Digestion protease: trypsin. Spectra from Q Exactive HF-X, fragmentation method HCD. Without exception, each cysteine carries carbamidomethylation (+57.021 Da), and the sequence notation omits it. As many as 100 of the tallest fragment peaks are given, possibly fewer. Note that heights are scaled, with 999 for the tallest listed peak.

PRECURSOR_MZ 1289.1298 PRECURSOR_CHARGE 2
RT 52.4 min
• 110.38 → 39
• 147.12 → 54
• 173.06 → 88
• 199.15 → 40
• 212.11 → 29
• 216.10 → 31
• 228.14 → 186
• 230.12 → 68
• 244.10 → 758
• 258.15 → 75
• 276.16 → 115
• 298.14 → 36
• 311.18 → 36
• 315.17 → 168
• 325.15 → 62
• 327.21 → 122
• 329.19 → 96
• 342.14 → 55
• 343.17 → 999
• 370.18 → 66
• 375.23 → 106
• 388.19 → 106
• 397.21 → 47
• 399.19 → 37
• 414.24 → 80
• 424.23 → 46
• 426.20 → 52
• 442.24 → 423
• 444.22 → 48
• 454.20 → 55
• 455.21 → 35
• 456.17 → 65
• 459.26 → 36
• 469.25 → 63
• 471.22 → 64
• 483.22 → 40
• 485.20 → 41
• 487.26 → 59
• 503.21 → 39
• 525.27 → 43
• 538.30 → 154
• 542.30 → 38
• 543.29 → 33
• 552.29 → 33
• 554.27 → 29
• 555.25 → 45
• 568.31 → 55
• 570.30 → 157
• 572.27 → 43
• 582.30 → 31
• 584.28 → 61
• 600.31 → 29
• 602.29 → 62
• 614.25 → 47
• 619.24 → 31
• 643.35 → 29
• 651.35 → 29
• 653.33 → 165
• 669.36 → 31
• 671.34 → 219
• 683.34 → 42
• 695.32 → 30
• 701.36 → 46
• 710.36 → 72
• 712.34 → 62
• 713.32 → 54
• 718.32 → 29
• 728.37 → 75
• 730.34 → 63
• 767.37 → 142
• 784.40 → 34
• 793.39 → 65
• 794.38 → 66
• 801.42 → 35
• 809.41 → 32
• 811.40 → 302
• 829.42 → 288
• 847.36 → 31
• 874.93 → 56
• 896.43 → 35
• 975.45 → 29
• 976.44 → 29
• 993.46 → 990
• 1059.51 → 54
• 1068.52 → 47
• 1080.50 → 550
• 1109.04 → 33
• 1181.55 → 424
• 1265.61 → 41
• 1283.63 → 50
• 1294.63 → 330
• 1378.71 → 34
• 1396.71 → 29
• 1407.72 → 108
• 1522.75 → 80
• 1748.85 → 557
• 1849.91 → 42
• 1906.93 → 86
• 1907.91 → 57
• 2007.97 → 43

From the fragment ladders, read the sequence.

The 2+ precursor ion, m/z 1289.1298, has neutral mass 2576.245 Da.

Take water plus a proton (19.018) as the start and read the y series from the C-terminus:
y1 147.12: +128.10 = K
y2 276.16: +129.04 = E
y3 375.23: +99.07 = V
y4 538.30: +163.07 = Y
y6 767.37: +229.07 = a gap that may be D + N (this step gives no order)
y8 993.46: +226.09 = a gap that may be E + P (this step gives no order)
y9 1080.50: +87.04 = S
y10 1181.55: +101.05 = T
y11 1294.63: +113.08 = L/I
y12 1407.72: +113.09 = L/I
y13 1522.75: +115.03 = D
y15 1748.85: +226.10 = a gap that may be E + P (this step gives no order)
y16 1849.91: +101.06 = T
y17 1906.93: +57.02 = G
y18 2007.97: +101.04 = T
Taking the last y ion from MH+ leaves 569.28 = an unassigned stretch

In the b series, reading runs from the N-terminus and begins at a proton (1.007):
b2 173.06: +172.05 = a gap that may be D + G (this step gives no order)
b3 244.10: +71.04 = A
b4 343.17: +99.07 = V
b5 442.24: +99.07 = V
b6 570.30: +128.06 = Q
b7 671.34: +101.04 = T
b8 728.37: +57.03 = G
b9 829.42: +101.05 = T
b 1283.63: +454.21 = an unassigned stretch
b 1396.71: +113.08 = L/I

The steps fix <172.05>AVVQTGT<226.10>DLLTS<226.09><229.07>YVEK, where a mass stands for residues that they leave open. L = Leu or Ile.

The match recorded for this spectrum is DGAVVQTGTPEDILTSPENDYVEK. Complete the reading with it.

The gap of 172.05 is DG, calculated 172.048.
The gap of 226.10 is PE, calculated 226.095.
The gap of 226.09 is PE, calculated 226.095.
The gap of 229.07 is ND, calculated 229.070.
Total: 2576.213 Da calculated, 2576.245 Da from the precursor.

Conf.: near certain, 99%
Peak labels:
b4: 343.17
y8: 993.46
b3: 244.10
y15: 1748.85
y9: 1080.50
y10: 1181.55
b5: 442.24
y11: 1294.63
b9-H2O: 811.40
b9: 829.42
b7: 671.34
int VQ: 228.14
a4: 315.17
b7-H2O: 653.33
b6: 570.30
y4: 538.30
y6: 767.37
int VVQ: 327.21
y2: 276.16
y12: 1407.72
y3: 375.23
int QTGT: 388.19
int VQT: 329.19
b2: 173.06
y17: 1906.93
y13: 1522.75
a5: 414.24
b8: 728.37
y2-H2O: 258.15
b8-H2O: 710.36
int QT: 230.12
int PEND: 456.17
b4-H2O: 325.15
b19-NH3: 1907.91
y15²⁺: 874.93
int PED: 342.14
int PEDIL: 568.31
y1: 147.12
y19-H2O²⁺: 1059.51
b13: 1283.63
y19²⁺: 1068.52
b5-H2O: 424.23
y18: 2007.97
y16: 1849.91
b13-H2O: 1265.61
int VV: 199.15
a6: 542.30
int VQT-H2O: 311.18
a9: 801.42
b14-H2O: 1378.71
b6-H2O: 552.29
y20-H2O²⁺: 1109.04
int PEDILT: 669.36
int PENDY: 619.24
a3: 216.10
int PENDYV: 718.32
y8-NH3: 976.44
b14: 1396.71
y8-H2O: 975.45
int QT-H2O: 212.11